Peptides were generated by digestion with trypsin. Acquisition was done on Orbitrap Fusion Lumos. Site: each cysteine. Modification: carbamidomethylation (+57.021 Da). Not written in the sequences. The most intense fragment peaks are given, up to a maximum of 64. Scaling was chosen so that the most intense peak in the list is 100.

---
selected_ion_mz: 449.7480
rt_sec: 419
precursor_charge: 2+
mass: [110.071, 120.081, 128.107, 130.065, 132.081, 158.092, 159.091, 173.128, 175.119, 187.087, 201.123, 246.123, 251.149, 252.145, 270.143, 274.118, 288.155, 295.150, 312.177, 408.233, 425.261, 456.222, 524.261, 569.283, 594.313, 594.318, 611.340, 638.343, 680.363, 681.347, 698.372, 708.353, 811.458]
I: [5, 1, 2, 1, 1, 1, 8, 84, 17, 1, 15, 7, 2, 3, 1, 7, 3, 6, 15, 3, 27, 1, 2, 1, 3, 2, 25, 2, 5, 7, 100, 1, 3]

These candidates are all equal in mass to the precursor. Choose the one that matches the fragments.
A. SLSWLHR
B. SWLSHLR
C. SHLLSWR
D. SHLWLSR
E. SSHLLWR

A fits best. Per candidate, the matched b and y ions number 8 for A, 4 for B, 2 for C, 3 for D and 2 for E.

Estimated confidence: 99%
Peaks accounted for:
y5 698.372
a2 173.128
y3 425.261
y4 611.340
y1 175.119
b2 201.123
y2 312.177
W immonium 159.091
int SW-CO 246.123
y5-NH3 681.347
int SW 274.118
y2-NH3 295.150
y5-H2O 680.363
H immonium 110.071
y4-NH3 594.313
y6 811.458
b3 288.155
y3-NH3 408.233
int SWLH 524.261
int LH 251.149
b3-H2O 270.143
b4-H2O 456.222
y1-NH3 158.092